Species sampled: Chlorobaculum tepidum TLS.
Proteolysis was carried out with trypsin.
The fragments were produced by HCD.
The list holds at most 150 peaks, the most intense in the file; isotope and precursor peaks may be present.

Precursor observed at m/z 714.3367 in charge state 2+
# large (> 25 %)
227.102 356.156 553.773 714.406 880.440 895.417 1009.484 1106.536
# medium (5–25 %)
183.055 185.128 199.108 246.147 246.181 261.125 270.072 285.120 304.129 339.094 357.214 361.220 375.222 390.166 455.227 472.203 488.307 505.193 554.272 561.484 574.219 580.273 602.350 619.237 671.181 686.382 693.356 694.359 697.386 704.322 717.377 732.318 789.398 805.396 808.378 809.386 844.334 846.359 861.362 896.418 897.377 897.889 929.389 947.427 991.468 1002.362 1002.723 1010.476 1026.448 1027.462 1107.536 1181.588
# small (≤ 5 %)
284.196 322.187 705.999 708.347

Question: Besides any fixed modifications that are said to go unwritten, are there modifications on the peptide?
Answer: Nope.

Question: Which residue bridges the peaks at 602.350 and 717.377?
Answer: The two peaks differ by 115.027; this matches aspartate (D), residue mass 115.027.

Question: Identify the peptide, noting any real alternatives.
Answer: {"ASYPEYDNLEVK": 0.99}

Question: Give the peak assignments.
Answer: 199.108: int PE-28 | 227.102: int PE | 246.181: y2 | 261.125: int YP | 304.129: b3-18 | 357.214: y3-18 | 375.222: y3 | 390.166: int YPE | 472.203: int DNLE | 488.307: y4 | 505.193: int PEYD | 553.773: y9(2+) | 554.272: y9(2+) iso1 | 602.350: y5 | 619.237: int PEYDN | 717.377: y6 | 732.318: int PEYDNL | 880.440: y7 | 991.468: y8-18 | 1009.484: y8 | 1106.536: y9 | 1107.536: y9 iso1
Another precursor seems to contribute: GNDNMSDLEFER [z=2] - 580.273: y4 | 693.356: y5 | 808.378: y6 | 895.417: y7 | 1026.448: y8